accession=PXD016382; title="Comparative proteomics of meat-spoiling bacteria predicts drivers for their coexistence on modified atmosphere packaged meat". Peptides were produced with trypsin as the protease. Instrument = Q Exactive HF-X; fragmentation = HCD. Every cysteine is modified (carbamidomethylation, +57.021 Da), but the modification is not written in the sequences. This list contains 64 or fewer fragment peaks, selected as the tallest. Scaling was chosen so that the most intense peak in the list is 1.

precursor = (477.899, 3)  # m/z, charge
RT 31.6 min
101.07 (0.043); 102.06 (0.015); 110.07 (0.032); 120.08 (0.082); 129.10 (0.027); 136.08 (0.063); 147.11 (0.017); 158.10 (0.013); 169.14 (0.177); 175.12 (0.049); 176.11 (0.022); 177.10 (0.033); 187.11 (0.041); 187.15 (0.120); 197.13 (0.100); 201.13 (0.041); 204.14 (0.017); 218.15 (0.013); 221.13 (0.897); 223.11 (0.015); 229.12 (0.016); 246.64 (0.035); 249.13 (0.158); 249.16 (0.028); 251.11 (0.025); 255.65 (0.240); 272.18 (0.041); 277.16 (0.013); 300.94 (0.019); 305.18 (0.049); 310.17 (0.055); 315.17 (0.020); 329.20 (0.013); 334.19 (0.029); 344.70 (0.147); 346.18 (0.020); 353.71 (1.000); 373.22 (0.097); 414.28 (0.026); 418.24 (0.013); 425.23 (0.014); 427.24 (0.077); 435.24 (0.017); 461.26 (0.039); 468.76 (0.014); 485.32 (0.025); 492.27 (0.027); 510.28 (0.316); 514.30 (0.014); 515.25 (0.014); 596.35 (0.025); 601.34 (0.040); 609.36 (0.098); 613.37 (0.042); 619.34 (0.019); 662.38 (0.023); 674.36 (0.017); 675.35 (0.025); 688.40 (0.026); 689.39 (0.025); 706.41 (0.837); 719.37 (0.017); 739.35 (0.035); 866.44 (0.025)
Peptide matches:
- VESSYFEDKEAK (90%)
PTMs: none
Elemental formula: C63H94N14O24
Calculated monoisotopic mass: 1430.6565 Da
Share of listed intensity explained: 6%
Bonds covered: 6 of 11
Neutral mass: 1430.675 Da
Residues whose order the peaks leave open: V1-E2, E7-E10
Matched peaks:
  147.11 y1
  218.15 y2
  719.37 y6
  866.44 y7
  515.25 y8(2+)
  229.12 b2
  129.10 y1-H2O
  201.13 a2
  102.06 imm. E
  120.08 imm. F
  136.08 imm. Y
Likely also present: TFPVHTPR, charge 2, m/z 477.77; its peaks: y1 175.12, b2 249.13, y2 272.18, b3 346.18, y3 373.22, y4 510.28, y5 609.36, y6 706.41